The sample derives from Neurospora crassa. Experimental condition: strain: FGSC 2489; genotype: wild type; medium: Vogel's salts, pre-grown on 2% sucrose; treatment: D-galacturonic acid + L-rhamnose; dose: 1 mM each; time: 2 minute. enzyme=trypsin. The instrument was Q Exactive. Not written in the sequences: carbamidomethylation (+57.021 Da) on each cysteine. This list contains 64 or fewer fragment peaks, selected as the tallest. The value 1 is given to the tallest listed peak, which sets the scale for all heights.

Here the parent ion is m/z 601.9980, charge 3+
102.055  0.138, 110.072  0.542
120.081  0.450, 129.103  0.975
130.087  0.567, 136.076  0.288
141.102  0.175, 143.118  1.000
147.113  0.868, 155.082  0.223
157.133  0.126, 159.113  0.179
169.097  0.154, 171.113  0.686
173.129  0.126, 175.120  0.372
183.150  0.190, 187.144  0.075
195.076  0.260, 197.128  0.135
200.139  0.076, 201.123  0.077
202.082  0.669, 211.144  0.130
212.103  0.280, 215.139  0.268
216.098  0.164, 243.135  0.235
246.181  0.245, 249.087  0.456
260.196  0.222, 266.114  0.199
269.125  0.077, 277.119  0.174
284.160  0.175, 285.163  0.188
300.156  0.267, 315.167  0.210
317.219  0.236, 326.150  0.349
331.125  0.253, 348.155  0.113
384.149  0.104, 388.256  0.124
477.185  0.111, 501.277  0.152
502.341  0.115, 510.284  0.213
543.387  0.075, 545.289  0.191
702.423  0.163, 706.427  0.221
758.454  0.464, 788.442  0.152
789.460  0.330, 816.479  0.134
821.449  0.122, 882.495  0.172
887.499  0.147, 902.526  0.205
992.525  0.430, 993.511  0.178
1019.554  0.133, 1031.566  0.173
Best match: NPAFELIHSHDLALVK
Confidence in the match: 90%
Formula: C83H130N22O23
Theoretical neutral mass: 1802.9679 Da
Error: +2.4 ppm
Cleavages seen: 6 of 15
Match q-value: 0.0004
Observed mass: 1802.972 Da
Residues the ladder does not order: N1-P2, A3-I7, S9-D11, L12-L14
Matched peaks: imm E 102.055, imm H 110.072, imm F 120.081, y1-H2O 129.103, y1-NH3 130.087, y1 147.113, b2-NH3 195.076, b2 212.103, y2 246.181, b3-NH3 266.114, int. DLA 300.156, int. AFE 348.155, int. HSHD 477.185, y9-H2O 2+ 501.277, y9 2+ 510.284, y5 543.387, y8 882.495, y9 1019.554